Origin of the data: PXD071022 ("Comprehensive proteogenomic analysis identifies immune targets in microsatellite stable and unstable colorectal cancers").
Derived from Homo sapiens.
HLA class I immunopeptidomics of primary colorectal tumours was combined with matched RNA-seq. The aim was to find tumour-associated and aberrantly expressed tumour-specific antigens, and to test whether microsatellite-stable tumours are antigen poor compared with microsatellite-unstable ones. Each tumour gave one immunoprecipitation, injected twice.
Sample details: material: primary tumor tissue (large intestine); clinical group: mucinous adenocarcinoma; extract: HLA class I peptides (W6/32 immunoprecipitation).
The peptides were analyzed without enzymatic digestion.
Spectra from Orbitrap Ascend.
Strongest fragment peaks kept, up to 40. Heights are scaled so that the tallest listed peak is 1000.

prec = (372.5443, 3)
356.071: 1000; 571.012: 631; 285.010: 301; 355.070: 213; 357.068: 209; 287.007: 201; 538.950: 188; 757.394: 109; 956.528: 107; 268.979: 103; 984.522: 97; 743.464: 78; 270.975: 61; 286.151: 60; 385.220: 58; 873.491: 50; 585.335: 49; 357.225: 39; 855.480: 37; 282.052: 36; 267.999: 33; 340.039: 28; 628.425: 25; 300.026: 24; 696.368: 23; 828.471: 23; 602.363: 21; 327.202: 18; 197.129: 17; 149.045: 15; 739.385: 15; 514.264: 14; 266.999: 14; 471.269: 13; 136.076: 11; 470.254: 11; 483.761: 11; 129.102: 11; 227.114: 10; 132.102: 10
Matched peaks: y1 +I = 132.102, y5 = 602.363, b2 +RE = 286.151, b3 +V = 385.220, b4 +E = 514.264, b6 +SR = 757.394, b8 +VQ = 984.522, y5-NH3 = 585.335, b6-H2O = 739.385, b8-H2O++ = 483.761, a3 = 357.225, a8 = 956.528
Putative IDs:
  REVESRVQI - highly likely
Modifications: none; Calculated monoisotopic mass: 1114.6095 Da; Explained intensity: 15%; From protein: Butyrophilin-like protein 8 (BTNL8, Q6UX41); Location: 215-223; Measured neutral mass: 1114.611 Da; Order taken from the database: R1-E2, S5-R6, V7-Q8